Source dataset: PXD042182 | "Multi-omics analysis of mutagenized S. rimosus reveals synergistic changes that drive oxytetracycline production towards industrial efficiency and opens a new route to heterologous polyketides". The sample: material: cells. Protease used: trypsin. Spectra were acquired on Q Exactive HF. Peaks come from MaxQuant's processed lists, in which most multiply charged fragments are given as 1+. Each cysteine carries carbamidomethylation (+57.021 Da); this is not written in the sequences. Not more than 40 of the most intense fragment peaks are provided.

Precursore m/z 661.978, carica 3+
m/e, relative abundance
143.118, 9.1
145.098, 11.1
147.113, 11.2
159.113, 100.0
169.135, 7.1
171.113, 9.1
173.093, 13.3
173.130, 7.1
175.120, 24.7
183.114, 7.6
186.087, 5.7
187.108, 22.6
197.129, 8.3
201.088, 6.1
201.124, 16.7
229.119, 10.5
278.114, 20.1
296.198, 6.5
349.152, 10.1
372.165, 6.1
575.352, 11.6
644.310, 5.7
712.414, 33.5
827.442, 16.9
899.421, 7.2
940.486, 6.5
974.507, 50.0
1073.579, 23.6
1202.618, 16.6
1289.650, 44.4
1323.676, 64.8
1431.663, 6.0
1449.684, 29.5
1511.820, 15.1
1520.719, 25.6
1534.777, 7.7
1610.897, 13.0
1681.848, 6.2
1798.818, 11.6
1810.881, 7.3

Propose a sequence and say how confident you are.
SVGGYACSEVFDHTSIVR, 99%

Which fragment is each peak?
159.113 a2; 173.130 internal SI-CO; 175.120 y1; 183.114 internal SI-H2O; 187.108 b2; 201.124 internal SI; 229.119 internal EV; 278.114 internal GGY; 349.152 internal GGYA; 575.352 y5; 712.414 y6; 827.442 y7; 899.421 y16^2; 974.507 y8; 1073.579 y9; 1202.618 y10; 1289.650 y11; 1431.663 y12-H2O; 1449.684 y12; 1520.719 y13

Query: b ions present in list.
b2.

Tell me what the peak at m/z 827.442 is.
m/z 827.442 represents y7, namely the last 7 residues (DHTSIVR), charge 1+.

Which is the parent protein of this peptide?
phospholipase C (plcN2, A0ABY3YY99), residues 437 to 454.